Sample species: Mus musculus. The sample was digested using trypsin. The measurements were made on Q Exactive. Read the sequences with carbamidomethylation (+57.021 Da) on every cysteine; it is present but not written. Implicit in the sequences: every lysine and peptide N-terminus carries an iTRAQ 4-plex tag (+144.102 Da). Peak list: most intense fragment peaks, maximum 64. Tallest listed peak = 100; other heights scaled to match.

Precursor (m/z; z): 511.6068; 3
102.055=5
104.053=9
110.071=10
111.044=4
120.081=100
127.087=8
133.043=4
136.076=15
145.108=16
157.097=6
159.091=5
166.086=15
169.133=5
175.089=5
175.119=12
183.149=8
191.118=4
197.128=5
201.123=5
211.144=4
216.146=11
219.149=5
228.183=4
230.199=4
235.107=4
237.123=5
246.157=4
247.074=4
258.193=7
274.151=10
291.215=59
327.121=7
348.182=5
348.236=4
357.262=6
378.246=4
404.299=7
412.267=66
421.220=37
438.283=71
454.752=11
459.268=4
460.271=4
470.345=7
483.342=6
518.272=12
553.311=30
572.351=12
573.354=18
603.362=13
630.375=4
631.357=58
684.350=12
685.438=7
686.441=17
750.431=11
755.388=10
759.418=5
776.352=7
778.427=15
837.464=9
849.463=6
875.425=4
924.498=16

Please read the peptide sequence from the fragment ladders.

Precursor m/z = 511.6068, charge = 3+, neutral mass = 1531.799 Da.

y ladder (C-terminus first), start = water + proton (19.018):
y1 291.215: +272.197 = K(+144.10)
y2 438.283: +147.068 = F
y3 553.311: +115.028 = D
y4 684.350: +131.039 = M
y5 755.388: +71.038 = A
Interval from the last y ion to the full peptide (MH+): 777.42 = a gap that this step does not resolve

b series, read from the N-terminus, beginning at a proton (1.007):
b1 274.151: +273.144 = E with the terminal +144.10
b2 421.220: +147.069 = F
b3 518.272: +97.052 = P
b4 631.357: +113.085 = L/I
b5 778.427: +147.070 = F
b6 849.463: +71.036 = A

The matching sequence is EFPLFAMDFK, which has a calculated mass of 1531.799 Da. Note that the steps do not separate L from I.

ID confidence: 99%
Marked peaks: y1 at 291.215, y2 at 438.283, y3 at 553.311, y4 at 684.350, y5 at 755.388, b1 at 274.151, b2 at 421.220, b3 at 518.272, b4 at 631.357, b5 at 778.427, b6 at 849.463, a1 at 246.157, a4 at 603.362, a5 at 750.431, int PL-28 at 183.149, int PL at 211.144, int MD at 247.074, imm. E at 102.055, imm. M at 104.053, imm. F at 120.081, tag ion at 145.108